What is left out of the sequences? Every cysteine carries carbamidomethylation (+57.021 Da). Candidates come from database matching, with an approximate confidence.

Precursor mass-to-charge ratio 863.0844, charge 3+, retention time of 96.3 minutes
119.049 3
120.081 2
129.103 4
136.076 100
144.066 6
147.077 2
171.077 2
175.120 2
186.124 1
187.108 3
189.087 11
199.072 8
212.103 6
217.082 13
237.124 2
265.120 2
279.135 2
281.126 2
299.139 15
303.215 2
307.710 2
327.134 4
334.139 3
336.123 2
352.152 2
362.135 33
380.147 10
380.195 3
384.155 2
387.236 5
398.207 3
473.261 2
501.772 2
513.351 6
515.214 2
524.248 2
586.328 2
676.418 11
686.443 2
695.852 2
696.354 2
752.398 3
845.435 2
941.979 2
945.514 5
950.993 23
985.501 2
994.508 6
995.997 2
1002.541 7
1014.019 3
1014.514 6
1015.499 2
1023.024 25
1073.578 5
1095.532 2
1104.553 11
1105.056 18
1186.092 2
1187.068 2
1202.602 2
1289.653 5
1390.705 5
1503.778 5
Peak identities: {"303.22": "y2 +RK", "513.35": "y4 +PI", "676.42": "y5 +Y", "945.51": "y8 +PGD", "473.26": "y8^2+", "1002.54": "y9 +G", "501.77": "y9^2+", "1073.58": "y10 +A", "1289.65": "y12 +SE", "1390.71": "y13 +T", "695.85": "y13^2+", "1503.78": "y14 +L", "752.40": "y14^2+", "845.44": "y16^2+ +SV", "950.99": "y18^2+ +PN", "994.51": "y19^2+ +S", "1023.02": "y20^2+ +G", "1104.55": "y21^2+ +Y", "1186.09": "y22^2+ +Y", "217.08": "b2 +DT", "380.15": "b3 +Y", "129.10": "y1-18", "985.50": "y9-17", "941.98": "y18-18^2+", "1014.02": "y20-18^2+", "1014.51": "y20-17^2+", "1095.53": "y21-18^2+", "199.07": "b2-18", "362.14": "b3-18", "189.09": "a2", "352.15": "a3", "187.11": "internal SV", "212.10": "internal PN", "237.12": "internal TY-28", "265.12": "internal TY", "299.14": "internal YY-28", "327.13": "internal YY", "384.16": "internal YYG", "398.21": "internal PNSV", "136.08": "Imm-Y", "696.35": "y13^2+ 13C", "1105.06": "y21^2+ 13C"}
Best hit: DTYYGSPNSVLTSEAGPGDYPIRK
P(correct): 99%
Modified residues: none
Mass error: +2.9 ppm
Explained intensity: 88%
Cleavages seen: 15 of 23
Measured neutral mass: 2586.231 Da
Order taken from the database: D1-T2, P7-N8, S9-V10, S13-E14, P17-D19, P21-I22, R23-K24

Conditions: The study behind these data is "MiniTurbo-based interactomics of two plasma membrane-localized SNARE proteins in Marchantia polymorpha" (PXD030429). The analysed material came from Marchantia polymorpha. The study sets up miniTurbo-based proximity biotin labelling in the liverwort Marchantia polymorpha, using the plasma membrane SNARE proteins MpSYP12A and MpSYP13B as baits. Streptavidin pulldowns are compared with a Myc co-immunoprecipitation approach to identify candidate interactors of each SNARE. The protease here was trypsin. MS2 spectra: HCD, acquired on Q Exactive.